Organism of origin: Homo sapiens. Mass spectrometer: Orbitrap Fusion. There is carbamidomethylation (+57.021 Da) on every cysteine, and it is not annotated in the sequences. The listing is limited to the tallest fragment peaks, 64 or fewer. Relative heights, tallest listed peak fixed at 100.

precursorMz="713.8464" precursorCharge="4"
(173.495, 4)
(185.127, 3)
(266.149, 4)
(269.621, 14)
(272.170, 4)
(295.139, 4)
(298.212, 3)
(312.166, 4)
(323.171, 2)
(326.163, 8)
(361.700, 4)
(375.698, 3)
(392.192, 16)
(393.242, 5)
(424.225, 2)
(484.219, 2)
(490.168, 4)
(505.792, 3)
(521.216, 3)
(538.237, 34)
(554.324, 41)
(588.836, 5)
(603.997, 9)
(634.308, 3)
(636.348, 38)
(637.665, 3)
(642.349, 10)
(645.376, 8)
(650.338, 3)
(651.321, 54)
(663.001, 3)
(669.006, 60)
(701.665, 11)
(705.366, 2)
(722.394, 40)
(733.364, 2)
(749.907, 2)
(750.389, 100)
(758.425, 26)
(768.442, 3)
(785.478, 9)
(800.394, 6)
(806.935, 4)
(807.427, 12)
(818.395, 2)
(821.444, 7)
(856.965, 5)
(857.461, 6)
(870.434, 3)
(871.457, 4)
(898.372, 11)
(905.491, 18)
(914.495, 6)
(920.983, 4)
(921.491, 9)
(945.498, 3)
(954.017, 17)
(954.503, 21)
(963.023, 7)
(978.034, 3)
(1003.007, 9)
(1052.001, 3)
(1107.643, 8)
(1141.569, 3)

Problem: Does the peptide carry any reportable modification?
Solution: Yes. Mods: phosphorylation on S11 and phosphorylation on S15.

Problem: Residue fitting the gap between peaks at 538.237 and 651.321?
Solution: The residue mass of leucine or isoleucine (L/I) is 113.084, which matches the gap of 113.084.

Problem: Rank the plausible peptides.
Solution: RHEDLVPPAGS(ph)PELS(ph)PPQPLFRPR [0.99]

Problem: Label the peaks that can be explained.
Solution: 266.149 int(PPA) | 269.621 b4^2+ | 272.170 y2 | 323.171 int(PPQ) | 326.163 b5^2+ | 375.698 b6^2+ | 393.242 y6^2+ | 424.225 b7^2+ | 490.168 int(S(ph)PPQ) | 521.216 b4-NH3 | 538.237 b4 | 554.324 y9^2+ | 588.836 y10-H3PO4^2+ | 645.376 y11-H3PO4^2+ | 651.321 b5 | 701.665 y18^3+ | 722.394 a6 | 733.364 b6-NH3 | 750.389 b6 | 758.425 y13-H3PO4^2+ | 785.478 y6 | 870.434 y15-H3PO4^2+ | 1003.007 y18-H3PO4^2+ | 1052.001 y18^2+ | 1107.643 y9 | 1141.569 b11-H3PO4

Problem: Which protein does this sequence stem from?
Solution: Histone-lysine N-methyltransferase SETD1B (SETD1B, Q9UPS6), residues 1649 to 1672.